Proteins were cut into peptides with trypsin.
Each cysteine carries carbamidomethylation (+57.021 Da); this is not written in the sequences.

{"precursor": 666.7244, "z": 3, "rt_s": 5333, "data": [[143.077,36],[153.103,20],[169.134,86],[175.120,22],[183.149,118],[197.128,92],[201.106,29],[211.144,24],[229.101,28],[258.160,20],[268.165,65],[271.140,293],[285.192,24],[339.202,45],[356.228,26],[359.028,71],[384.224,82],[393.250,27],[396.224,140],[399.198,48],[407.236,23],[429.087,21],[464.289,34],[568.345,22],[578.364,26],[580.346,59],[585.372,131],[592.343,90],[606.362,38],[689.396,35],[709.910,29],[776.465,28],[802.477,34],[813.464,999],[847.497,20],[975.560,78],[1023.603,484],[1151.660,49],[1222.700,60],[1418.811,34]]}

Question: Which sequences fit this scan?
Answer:
- AAQIPVPVAQPIPMPVLTR (confident, 99%)

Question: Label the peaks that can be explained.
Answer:
169.134  int(PV-CO)
175.120  y1
183.149  int(IP-CO)
197.128  int(PV)
201.106  int(PM-CO)
211.144  int(IP)
229.101  int(PM)
268.165  int(PVA)
271.140  b3
339.202  int(QIP)
356.228  a4
384.224  b4
393.250  int(PVPV)
396.224  int(PVAQ)
407.236  y7²⁺
464.289  int(PVPVA)
568.345  y5-NH3
580.346  b6
585.372  y5
592.343  int(PVPVAQ)
606.362  int(PVAQPI)
709.910  y13²⁺
776.465  b8
813.464  y7
847.497  b9
975.560  b10
1023.603  y9
1151.660  y10
1222.700  y11
1418.811  y13